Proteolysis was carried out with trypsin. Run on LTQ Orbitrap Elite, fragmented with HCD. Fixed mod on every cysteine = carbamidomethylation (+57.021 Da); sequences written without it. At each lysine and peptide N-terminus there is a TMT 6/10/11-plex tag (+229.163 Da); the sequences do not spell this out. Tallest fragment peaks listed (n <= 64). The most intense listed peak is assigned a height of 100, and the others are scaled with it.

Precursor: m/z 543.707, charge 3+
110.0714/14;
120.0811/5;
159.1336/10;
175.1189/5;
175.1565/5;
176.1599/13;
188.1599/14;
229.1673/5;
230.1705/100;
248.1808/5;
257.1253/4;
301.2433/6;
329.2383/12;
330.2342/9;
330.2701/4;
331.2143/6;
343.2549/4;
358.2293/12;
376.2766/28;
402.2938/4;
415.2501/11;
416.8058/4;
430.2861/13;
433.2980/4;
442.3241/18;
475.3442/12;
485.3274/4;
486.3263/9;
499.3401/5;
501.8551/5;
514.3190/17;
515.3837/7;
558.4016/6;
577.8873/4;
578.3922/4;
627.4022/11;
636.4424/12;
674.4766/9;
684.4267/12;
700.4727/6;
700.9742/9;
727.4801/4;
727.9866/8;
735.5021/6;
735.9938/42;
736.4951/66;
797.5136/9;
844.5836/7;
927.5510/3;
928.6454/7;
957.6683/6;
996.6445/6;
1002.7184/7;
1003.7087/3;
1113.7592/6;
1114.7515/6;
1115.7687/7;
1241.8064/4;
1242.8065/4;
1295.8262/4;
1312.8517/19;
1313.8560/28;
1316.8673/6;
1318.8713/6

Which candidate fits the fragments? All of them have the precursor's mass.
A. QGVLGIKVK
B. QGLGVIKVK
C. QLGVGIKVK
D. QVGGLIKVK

Chosen: A (QGVLGIKVK). Matching b and y ions: 14 for A, 9 for B, 11 for C and 10 for D.

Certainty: near certain
Peak identities: cleaved tag (230.1705), a1 (330.2342), b1 (358.2293), y1 (376.2766), b2 (415.2501), y3++ (416.8058), y2 (475.3442), a3 (486.3263), y5++ (501.8551), b3 (514.3190), y6++ (558.4016), b7++ (577.8873), b7++ 13C (578.3922), b4 (627.4022), y8++ (636.4424), b5 (684.4267), b6 (797.5136), y5 (1002.7184)